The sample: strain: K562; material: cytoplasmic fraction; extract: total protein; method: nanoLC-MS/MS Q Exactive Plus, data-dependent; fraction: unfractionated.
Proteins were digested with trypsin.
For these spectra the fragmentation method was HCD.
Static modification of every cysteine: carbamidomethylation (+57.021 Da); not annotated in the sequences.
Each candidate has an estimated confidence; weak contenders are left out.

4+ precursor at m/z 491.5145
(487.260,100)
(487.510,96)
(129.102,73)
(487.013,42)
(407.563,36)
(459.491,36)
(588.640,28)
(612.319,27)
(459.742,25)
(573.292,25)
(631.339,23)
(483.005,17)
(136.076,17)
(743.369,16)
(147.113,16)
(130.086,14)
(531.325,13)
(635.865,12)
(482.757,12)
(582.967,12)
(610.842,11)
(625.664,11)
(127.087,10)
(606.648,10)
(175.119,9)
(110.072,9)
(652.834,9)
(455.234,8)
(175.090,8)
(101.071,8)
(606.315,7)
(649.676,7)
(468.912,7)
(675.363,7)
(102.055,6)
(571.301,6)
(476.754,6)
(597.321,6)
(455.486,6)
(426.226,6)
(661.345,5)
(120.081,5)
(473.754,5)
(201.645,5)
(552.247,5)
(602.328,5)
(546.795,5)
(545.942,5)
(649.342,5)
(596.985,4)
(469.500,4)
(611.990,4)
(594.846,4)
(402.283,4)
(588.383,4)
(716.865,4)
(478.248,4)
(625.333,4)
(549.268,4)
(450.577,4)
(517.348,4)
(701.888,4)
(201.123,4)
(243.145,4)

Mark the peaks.
147.113 [y(1) +K], 402.283 [y(3) +RV], 201.645 [y(3)++], 531.325 [y(4) +E], 610.842 [y(9)++], 407.563 [y(9)+++], 675.363 [y(10)++ +E], 450.577 [y(10)+++], 588.640 [y(13)+++ +REE], 631.339 [y(14)+++ +K], 473.754 [y(14)++++], 243.145 [b(4)++], 743.369 [b(6) +EE], 571.301 [b(9)++ +LRE], 652.834 [b(10)++ +Y], 716.865 [b(11)++ +Q], 478.248 [b(11)+++], 573.292 [b(13)+++ +ER], 606.315 [b(14)+++ +V], 129.102 [y(1)-H2O], 130.086 [y(1)-NH3], 602.328 [y(9)-NH3++], 487.013 [precursor-H2O++++], 487.260 [precursor-NH3++++], 101.071 [imm(Q)], 102.055 [imm(E)], 136.076 [imm(Y)], 487.510 [precursor-NH3++++ 13C], 606.648 [b(14)+++ 13C]

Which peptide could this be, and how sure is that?
AKREEELREYQERVK
Confidence: 99%
Competing matches: n/a